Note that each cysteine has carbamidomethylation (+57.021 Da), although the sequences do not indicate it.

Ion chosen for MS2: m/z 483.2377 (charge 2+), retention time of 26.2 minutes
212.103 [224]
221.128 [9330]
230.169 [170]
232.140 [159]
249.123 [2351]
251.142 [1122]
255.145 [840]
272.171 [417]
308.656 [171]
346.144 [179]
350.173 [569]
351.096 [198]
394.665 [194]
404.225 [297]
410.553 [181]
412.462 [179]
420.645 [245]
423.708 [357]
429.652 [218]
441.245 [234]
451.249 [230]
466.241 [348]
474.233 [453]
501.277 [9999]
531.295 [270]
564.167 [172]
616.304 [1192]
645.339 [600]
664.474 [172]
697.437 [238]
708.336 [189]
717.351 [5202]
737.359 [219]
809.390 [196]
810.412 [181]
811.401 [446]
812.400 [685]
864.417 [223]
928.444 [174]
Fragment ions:
232.140 y2
404.225 y4
501.277 y5
251.142 y5²⁺
616.304 y6
308.656 y6²⁺
717.351 y7
864.417 y8
249.123 b2
350.173 b3
423.708 y8-H2O²⁺
221.128 a2
474.233 p-H2O²⁺
Best match: TFTDPATGR (confidence 99%)
PTMs: none; Molecular formula: C41H64N12O15; Precursor mass error: -0.6 ppm; Explained intensity: 81%; Cleavages seen: 6 of 8; Measured neutral mass: 964.461 Da

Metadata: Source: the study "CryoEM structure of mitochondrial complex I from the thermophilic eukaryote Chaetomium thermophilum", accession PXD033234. Organism: Thermochaetoides thermophila. The sample: material: purified mitochondrial complex I. Protease: trypsin. Instrument: Orbitrap Fusion Lumos (fragmentation by HCD).